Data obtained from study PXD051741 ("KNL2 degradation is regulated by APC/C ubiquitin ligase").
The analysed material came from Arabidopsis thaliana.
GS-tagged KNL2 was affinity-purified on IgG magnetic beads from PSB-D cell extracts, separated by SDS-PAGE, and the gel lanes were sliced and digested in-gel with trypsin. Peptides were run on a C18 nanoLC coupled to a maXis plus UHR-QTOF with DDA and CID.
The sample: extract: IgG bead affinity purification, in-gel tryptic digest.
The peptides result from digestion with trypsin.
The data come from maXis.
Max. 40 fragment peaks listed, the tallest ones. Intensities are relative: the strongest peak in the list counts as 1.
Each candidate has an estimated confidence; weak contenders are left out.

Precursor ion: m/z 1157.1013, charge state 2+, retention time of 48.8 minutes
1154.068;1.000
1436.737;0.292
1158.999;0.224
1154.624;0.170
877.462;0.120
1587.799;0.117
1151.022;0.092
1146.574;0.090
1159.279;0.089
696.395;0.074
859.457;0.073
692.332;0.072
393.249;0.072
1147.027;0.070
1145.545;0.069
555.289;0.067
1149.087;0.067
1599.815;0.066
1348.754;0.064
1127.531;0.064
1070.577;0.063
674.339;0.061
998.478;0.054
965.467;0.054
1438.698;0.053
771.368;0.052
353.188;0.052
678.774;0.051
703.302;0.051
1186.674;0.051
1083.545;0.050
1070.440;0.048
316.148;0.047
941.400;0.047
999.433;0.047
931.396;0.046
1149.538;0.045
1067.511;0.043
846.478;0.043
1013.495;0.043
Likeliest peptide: TLLGESLYPLVDQIESEHAAK (confidence 90%)
Formula: C103H165N25O35 | Calculated monoisotopic mass: 2312.1900 Da | Precursor mass error: -0.8 ppm | Backbone bonds with an ion: 5 of 20 | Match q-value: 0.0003 | Order not fixed by the main ion series: T1-L7, P9-V11, D12-I14, E15-S16, E17-K21
Fragment assignments: 555.289 = y5, 771.368 = y7, 1127.531 = y10, 1436.737 = y13, 1599.815 = y14, 877.462 = b8, 1186.674 = b11, 696.395 = b7-18, 859.457 = b8-18